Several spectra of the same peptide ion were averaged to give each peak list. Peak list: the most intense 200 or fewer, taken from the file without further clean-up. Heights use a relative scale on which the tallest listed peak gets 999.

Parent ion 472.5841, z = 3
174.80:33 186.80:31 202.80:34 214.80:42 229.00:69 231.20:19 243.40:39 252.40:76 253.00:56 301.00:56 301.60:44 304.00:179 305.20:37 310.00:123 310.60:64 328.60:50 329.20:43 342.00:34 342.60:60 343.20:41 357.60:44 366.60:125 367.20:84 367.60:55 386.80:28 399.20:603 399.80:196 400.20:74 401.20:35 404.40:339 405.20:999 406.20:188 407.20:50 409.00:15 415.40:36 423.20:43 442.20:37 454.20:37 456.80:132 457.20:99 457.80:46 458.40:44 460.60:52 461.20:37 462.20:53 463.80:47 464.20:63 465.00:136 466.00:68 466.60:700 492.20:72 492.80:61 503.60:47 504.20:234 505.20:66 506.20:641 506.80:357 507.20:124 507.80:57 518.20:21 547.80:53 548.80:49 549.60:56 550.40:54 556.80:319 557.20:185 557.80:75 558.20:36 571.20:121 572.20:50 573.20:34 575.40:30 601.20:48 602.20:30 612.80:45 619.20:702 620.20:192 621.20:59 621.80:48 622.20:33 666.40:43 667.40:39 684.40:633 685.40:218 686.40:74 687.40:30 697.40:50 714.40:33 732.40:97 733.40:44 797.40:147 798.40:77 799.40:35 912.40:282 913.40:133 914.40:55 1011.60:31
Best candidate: LAEQELLDVTER [firm]
PTMs: none; Elemental formula: C60H102N16O23
What each peak is: y2 (304.00), y3 (405.20), y4 (504.20), y5 (619.20), y5^2+ (310.00), y6 (732.40), y6^2+ (366.60), y7^2+ (423.20), b4 (442.20), b5 (571.20), b6 (684.40), b7 (797.40), b7^2+ (399.20), b8 (912.40), b8^2+ (456.80), b9^2+ (506.20), b10^2+ (556.80), y5-H2O (601.20), prec-H2O^3+ (466.60), y3 13C (406.20), y4 13C (505.20), b5 13C (572.20), y5 13C (620.20), b6 13C (685.40), y6 13C (733.40), b7 13C (798.40), b8 13C (913.40)

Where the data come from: Material from Danio rerio was analysed. Fragmentation type: CID. Low-resolution MS/MS; allow 0.5 m/z on fragment masses.